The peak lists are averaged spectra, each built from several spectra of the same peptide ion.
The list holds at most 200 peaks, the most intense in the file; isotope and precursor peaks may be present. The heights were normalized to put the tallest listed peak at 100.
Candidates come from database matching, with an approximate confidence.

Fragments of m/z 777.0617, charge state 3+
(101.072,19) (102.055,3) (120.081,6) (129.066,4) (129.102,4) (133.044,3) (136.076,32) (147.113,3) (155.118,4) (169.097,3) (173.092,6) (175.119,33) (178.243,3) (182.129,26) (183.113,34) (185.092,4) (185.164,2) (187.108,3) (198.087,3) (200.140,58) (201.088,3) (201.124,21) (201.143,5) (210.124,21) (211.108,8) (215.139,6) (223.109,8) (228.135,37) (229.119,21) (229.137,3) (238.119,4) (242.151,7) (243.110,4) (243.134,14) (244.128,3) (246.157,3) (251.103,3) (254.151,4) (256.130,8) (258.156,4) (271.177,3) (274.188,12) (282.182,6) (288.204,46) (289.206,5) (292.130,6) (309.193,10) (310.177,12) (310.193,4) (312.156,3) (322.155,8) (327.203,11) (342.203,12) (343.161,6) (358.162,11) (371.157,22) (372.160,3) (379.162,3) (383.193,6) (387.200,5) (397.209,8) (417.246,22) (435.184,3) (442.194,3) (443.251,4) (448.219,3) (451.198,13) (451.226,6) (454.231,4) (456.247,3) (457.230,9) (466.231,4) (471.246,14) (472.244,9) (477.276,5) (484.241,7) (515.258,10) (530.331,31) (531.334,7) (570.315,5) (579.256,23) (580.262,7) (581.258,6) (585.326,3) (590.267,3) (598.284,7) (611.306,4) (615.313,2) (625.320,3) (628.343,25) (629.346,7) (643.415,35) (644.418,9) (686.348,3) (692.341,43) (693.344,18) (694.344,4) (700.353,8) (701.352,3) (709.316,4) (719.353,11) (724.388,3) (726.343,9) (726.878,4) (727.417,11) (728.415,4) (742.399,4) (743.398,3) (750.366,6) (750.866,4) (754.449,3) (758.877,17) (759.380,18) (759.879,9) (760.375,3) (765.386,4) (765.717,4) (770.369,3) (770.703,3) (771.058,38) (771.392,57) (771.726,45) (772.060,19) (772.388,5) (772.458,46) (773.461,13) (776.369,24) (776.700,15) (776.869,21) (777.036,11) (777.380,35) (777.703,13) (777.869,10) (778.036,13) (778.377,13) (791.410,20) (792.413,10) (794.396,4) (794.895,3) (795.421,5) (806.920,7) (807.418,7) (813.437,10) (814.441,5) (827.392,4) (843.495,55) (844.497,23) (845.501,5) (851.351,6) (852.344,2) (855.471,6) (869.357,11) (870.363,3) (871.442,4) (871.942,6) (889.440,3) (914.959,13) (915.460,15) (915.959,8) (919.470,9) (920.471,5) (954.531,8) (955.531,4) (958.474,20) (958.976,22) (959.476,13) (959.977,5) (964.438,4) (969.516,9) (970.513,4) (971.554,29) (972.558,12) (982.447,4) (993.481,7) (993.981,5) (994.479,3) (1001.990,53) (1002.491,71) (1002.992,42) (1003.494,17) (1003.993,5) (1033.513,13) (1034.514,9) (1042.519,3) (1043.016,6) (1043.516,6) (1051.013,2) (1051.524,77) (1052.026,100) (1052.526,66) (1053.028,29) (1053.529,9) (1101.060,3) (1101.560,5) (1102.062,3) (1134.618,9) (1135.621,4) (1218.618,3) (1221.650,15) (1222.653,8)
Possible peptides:
#1 LDIEVTAAPSADLNQVLQEM(+15.99)R, 0.99
Modifications: oxidation on M20
Monoisotopic mass: 2328.1631 Da
Matched intensity: 31%
Protein: Keratin, type I cytoskeletal 39 (KRT39, Q6A163)
Residues: 249-269
Organism: Homo sapiens
Order taken from the database: L1-D2, T6-A7, P9-L13
Explained peaks: 771.39 prec-H2O^3 M+1, 771.73 prec-H2O^3 M+2, 692.34 y5, 771.06 prec-H2O^3, 175.12 y1, 628.34 y5-CH4SO, 579.26 y4, 371.16 int. PSAD, 201.12 a2, 229.12 b2, 791.41 y6, 772.06 prec-H2O^3 M+3, 101.07 Q immonium, 759.38 y13^2 M+1, 693.34 y5 M+1, 758.88 y13^2, 471.25 b4, 451.20 y3, 1033.51 y8, 342.20 b3, 727.42 y6-CH4SO, 358.16 int. DIE, 792.41 y6 M+1, 813.44 b8, 515.26 y4-CH4SO, 919.47 y7, 457.23 int. DIEV, 759.88 y13^2 M+2, 1034.51 y8 M+1, 969.52 y8-CH4SO, 472.24 b4 M+1, 256.13 int. APS, 322.16 y2, 211.11 b2-H2O, 580.26 y4 M+1, 484.24 int. PSADL, 598.28 int. PSADLN, 629.35 y5-CH4SO M+1, 1043.02 y19-NH3^2 M+1, 750.37 y13-NH3^2, 855.47 y7-CH4SO, 343.16 int. DLN, 1043.52 y19-NH3^2 M+2, 920.47 y7 M+1, 814.44 b8 M+1, 570.32 b5, 795.42 b8-H2O, 387.20 y6-H2O^2, 742.40 b7, 750.87 y13-NH3^2 M+1, 970.51 y8-CH4SO M+1, 726.88 y13-CH4SO^2, 694.34 y5 M+2, 443.25 a4, 728.42 y6-CH4SO M+1, 238.12 int. APS-H2O, 258.16 y2-CH4SO, 794.40 y14^2, 794.90 y14^2 M+1, 724.39 b7-H2O, 1042.52 y19-NH3^2, 102.06 E immonium, 760.38 y13^2 M+3, 372.16 int. PSAD M+1, 244.13 int. TAA, 743.40 b7 M+1

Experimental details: Source species: Homo sapiens. For these spectra the fragmentation method was HCD.